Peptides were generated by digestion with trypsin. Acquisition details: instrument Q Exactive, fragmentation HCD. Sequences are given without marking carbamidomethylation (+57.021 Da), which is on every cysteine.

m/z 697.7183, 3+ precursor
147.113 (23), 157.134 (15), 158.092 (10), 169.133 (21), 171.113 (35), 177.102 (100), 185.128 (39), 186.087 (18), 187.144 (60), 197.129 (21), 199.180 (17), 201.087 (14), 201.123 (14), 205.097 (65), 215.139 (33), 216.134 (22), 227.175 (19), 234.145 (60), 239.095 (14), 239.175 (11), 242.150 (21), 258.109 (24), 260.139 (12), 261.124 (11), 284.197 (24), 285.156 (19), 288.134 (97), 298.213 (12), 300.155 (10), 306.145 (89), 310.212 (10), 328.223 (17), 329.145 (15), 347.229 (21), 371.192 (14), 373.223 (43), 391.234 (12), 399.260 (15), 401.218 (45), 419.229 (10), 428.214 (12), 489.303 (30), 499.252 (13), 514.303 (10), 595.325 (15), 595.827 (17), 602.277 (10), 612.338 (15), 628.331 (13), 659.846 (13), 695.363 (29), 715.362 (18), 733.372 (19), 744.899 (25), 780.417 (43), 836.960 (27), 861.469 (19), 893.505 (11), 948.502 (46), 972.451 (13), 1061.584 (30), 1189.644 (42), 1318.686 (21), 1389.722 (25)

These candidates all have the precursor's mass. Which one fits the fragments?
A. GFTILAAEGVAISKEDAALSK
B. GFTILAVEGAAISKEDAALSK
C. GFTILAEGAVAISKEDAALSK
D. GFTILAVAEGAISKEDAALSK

Answer D: GFTILAVAEGAISKEDAALSK. Totals of matched b and y ions: 15 for A, 17 for B, 15 for C and 21 for D.

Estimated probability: 99%
Peak annotations:
mz,ion
147.113,y1
234.145,y2
347.229,y3
489.303,y5
733.372,y7
861.469,y8
948.502,y9
1061.584,y10
1189.644,y12
595.325,y12 2+
1318.686,y13
659.846,y13 2+
1389.722,y14
695.363,y14 2+
744.899,y15 2+
780.417,y16 2+
836.960,y17 2+
893.505,y18 2+
205.097,b2
306.145,b3
419.229,b4
216.134,y2-H2O
201.123,y4-NH3 2+
715.362,y7-H2O
288.134,b3-H2O
401.218,b4-H2O
514.303,b5-H2O
177.102,a2
391.234,a4
157.134,int LA-CO
171.113,int AV
185.128,int LA
187.144,int TI-CO
197.129,int TI-H2O
199.180,int IL-CO
201.087,int AE
215.139,int TI
227.175,int IL
242.150,int AVA
258.109,int AEG
284.197,int LAV
298.213,int ILA
300.155,int VAE
310.212,int TIL-H2O
328.223,int TIL
329.145,int AEGA
371.192,int AVAE
399.260,int TILA
595.827,y12 2+ iso1